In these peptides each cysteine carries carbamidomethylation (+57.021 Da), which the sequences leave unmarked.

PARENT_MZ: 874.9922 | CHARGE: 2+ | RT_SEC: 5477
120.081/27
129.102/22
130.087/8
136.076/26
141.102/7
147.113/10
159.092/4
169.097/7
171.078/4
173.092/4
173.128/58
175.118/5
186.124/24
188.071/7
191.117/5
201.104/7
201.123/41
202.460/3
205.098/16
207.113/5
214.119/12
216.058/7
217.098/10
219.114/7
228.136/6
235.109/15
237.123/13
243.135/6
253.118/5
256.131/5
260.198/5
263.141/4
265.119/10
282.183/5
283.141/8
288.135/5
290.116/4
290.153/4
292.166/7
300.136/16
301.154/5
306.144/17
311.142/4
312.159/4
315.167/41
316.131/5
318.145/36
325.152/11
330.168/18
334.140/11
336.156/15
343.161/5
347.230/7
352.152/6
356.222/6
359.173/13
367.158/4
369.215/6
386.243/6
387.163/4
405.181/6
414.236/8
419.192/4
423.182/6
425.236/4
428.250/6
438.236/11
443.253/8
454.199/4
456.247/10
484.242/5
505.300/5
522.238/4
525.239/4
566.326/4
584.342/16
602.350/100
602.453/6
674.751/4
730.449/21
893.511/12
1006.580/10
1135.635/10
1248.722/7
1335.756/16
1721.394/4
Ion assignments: [(147.113, "y1 +K"), (260.198, "y2 +I"), (347.230, "y3 +S"), (505.300, "y5 +GT"), (602.350, "y6 +P"), (730.449, "y7 +K"), (893.511, "y8 +Y"), (1135.635, "y10 +EL"), (1248.722, "y11 +L"), (1335.756, "y12 +S"), (201.123, "b2 +SL"), (315.167, "b3 +N"), (414.236, "b4 +V"), (129.102, "y1-H2O"), (130.087, "y1-NH3"), (584.342, "y6-H2O"), (484.242, "b5-NH3"), (173.128, "a2"), (386.243, "a4"), (186.124, "internal NV-CO"), (214.119, "internal NV"), (228.136, "internal LN"), (243.135, "internal LE"), (256.131, "internal PGT"), (283.141, "internal NVS-H2O"), (292.166, "internal YK"), (301.154, "internal NVS"), (330.168, "internal SLE"), (343.161, "internal PGTS"), (443.253, "internal SLEL"), (456.247, "internal PGTSI"), (136.076, "imm(Y)")]
Best match: SLNVSLELYKPGTSIK, 99%
PTMs: none
Elemental formula: C79H133N19O25
Theoretical neutral mass: 1747.9720 Da
Precursor mass error: -1.2 ppm
Cleavages seen: 12 of 15
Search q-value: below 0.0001
Species: Proteus mirabilis
Measured neutral mass: 1747.970 Da
Stretches of unproven order: S1-L2, E7-L8, G12-T13

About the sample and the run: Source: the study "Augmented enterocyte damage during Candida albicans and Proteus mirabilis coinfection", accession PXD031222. Species in the dataset: Candida albicans and Proteus mirabilis HI4320. The sample: strain: HI4320; medium: KBM cell culture medium; treatment: none (unconditioned medium); time: 5 h. Protease: trypsin. Spectra from Q Exactive HF.